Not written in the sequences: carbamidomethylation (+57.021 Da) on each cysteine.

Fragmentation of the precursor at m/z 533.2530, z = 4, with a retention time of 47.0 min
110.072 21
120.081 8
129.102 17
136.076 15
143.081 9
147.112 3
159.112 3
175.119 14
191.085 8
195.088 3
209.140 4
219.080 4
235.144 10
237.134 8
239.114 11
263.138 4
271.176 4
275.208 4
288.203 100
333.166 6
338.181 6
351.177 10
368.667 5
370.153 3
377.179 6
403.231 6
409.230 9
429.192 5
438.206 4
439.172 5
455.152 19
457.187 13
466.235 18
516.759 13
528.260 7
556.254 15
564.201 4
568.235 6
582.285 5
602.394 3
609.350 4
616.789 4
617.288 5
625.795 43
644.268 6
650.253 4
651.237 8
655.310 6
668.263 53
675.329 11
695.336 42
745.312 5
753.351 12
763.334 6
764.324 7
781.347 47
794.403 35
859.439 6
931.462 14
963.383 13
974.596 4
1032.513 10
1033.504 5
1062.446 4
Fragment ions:
ion	m/z
y1 +R	175.119
y2 +L	288.203
y3 +D	403.231
y5 +YE	695.336
y6 +V	794.403
y7 +H	931.462
y7^2	466.235
y8 +T	1032.513
y8^2	516.759
y9^2 +M	582.285
y10^2 +S	625.795
y11^2 +V	675.329
b3 +NVH	351.177
b4 +S	438.206
b6 +DD	668.263
b7 +L	781.347
y2-NH3	271.176
y10-H2O^2	616.789
y10-NH3^2	617.288
b3-H2O	333.166
b6-H2O	650.253
b6-NH3	651.237
b7-H2O	763.334
b7-NH3	764.324
a7	753.351
internal SM-CO	191.085
internal VH-CO	209.140
internal SM	219.080
internal VY-CO	235.144
internal VH	237.134
internal TH	239.114
internal VY	263.138
internal THV	338.181
internal MTH	370.153
internal HSDD	455.152
internal SMTH	457.187
imm(H)	110.072
imm(Y)	136.076
Peptide call: NVHSDDLVSMTHVYEDLR [99%]
PTMs: none
Formula: C90H140N26O32S
Theoretical neutral mass: 2128.9848 Da
Explained intensity: 79%
Backbone bonds with an ion: 13 of 17
Protein: E3 ubiquitin-protein ligase ZNRF4 (ZNRF4, Q8WWF5)
Organism: Homo sapiens
Stretches of unproven order: N1-H3, Y14-E15

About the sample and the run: The sample was obtained from Homo sapiens. Ions fragmented via HCD.